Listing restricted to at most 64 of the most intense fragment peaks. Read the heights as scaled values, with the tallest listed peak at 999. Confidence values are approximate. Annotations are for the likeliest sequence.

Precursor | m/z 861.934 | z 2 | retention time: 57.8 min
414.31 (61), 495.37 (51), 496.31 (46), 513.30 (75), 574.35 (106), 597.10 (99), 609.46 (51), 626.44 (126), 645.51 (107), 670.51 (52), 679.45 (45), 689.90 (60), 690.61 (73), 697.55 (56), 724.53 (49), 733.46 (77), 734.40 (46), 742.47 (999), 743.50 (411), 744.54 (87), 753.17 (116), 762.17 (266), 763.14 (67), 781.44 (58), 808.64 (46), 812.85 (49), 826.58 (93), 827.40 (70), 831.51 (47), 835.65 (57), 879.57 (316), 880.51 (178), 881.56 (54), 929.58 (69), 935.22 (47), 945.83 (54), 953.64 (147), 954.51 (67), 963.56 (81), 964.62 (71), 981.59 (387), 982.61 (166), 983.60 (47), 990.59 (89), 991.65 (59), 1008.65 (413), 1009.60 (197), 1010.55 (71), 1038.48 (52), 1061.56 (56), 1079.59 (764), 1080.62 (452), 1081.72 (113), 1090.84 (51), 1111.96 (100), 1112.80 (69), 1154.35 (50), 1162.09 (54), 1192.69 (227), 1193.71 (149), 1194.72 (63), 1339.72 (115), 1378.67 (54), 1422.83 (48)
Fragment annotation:
414.31 y4
574.35 y5
645.51 y6
742.47 y7
879.57 y8
1008.65 y9
1079.59 y10
1192.69 y11
597.10 y11^2
689.90 y12^2
733.46 y13^2
762.17 y14^2
981.59 b9
1422.83 b13
990.59 y9-H2O
753.17 y14-H2O^2
513.30 b5-H2O
626.44 b6-H2O
697.55 b7-H2O
826.58 b8-H2O
963.56 b9-H2O
743.50 y7 13C
880.51 y8 13C
982.61 b9 13C
1009.60 y9 13C
1080.62 y10 13C
1193.71 y11 13C
Suggested sequence: SLGSWLAEHPAC(cam)LGPK
P(correct): 99%
Runners-up: n/a
Chemical formula: C77H119N21O22S | Calculated mass: 1721.8559 Da | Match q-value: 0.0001 | Precursor neutral mass: 1721.853 Da

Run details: Origin (species): Gallus gallus. The sample: material: spermatozoa. Protease: trypsin. Acquisition was done on LTQ Orbitrap Velos. Fragment masses are of low resolution, good to about 0.5 m/z.